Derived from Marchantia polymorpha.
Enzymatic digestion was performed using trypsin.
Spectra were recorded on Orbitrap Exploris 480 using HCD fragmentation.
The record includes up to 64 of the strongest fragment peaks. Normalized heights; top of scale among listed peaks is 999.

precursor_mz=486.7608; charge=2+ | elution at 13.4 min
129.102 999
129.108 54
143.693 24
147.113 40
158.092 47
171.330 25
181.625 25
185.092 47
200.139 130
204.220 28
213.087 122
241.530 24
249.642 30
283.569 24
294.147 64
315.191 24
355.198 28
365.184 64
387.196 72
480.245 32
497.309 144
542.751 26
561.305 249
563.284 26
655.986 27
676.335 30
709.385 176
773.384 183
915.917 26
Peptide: AKPDPVAM(ox)K (99%)
Modifications: oxidation on M8 | Matched intensity: 79% | Bond coverage: 6 of 8 | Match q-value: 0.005 | Measured neutral mass: 971.507 Da
What each peak is:
129.102,y1-H2O
147.113,y1
200.139,b2
294.147,y2
355.198,y7-CH4SO^2
365.184,y3
387.196,y7^2
480.245,PDPVA internal
497.309,y5-CH4SO
561.305,y5
676.335,y6
709.385,y7-CH4SO
773.384,y7